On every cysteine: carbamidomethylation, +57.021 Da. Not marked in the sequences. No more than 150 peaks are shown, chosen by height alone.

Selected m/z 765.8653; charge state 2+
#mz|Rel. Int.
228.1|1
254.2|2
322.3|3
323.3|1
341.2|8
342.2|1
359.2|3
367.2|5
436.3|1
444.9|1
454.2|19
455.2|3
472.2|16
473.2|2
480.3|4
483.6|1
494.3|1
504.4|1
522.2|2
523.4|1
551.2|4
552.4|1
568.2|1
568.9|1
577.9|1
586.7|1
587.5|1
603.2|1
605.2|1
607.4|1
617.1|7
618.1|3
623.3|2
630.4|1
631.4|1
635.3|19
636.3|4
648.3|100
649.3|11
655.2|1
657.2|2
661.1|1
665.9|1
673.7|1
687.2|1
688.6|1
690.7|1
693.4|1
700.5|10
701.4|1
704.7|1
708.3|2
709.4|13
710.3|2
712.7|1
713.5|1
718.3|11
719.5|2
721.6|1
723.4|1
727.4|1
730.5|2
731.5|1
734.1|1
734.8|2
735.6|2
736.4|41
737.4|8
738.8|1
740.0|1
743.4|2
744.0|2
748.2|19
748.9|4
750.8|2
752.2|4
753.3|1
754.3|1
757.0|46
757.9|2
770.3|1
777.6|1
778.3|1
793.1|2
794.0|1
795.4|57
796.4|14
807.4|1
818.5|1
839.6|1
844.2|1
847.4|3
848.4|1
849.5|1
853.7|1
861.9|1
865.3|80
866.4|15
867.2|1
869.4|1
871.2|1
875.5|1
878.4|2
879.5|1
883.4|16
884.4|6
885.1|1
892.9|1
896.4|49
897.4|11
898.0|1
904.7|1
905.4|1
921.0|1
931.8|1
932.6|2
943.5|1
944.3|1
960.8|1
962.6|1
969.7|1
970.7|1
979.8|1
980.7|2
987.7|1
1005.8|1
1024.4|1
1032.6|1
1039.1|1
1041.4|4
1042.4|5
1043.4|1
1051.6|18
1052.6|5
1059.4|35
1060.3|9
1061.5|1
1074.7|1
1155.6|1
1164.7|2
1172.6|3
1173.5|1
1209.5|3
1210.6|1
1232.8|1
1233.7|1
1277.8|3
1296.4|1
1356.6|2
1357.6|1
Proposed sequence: (+42.01)-ASGTLYTFPDNFR - 99%
PTMs: acetylation on the N-terminus
Calculated monoisotopic mass: 1529.7151 Da
Intensity explained: 77%
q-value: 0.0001
Ion assignments: 322.3 y_2 +FR; 551.2 y_4 +DN; 648.3 y_5 +P; 795.4 y_6 +F; 896.4 y_7 +T; 1059.4 y_8 +Y; 1172.6 y_9 +L; 709.4 y_12^2 +SGT; 359.2 b_4; 472.2 b_5 +L; 635.3 b_6 +Y; 736.4 b_7 +T; 883.4 b_8 +F; 1209.5 b_11 +PDN; 1041.4 y_8-H2O; 1042.4 y_8-NH3; 700.5 y_12-H2O^2; 341.2 b_4-H2O; 454.2 b_5-H2O; 718.3 b_7-H2O; 865.3 b_8-H2O; 757.0 prec-H2O^2; 473.2 b_5 13C; 552.4 y_4 13C; 636.3 b_6 13C; 649.3 y_5 13C; 719.5 b_7-H2O 13C; 737.4 b_7 13C; 796.4 y_6 13C; 866.4 b_8-H2O 13C; 884.4 b_8 13C; 897.4 y_7 13C; 1043.4 y_8-NH3 13C; 1060.3 y_8 13C; 1173.5 y_9 13C; 1210.6 b_11 13C

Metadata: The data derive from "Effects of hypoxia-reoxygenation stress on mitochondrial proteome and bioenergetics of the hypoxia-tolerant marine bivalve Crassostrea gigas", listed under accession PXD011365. The sample was taken from Magallana gigas. Sample details: material: gill mitochondria; extract: phosphoprotein-enriched mitochondrial proteins. The digestion used trypsin. Fragmented by CID. Low-resolution MS/MS; allow 0.5 m/z on fragment masses.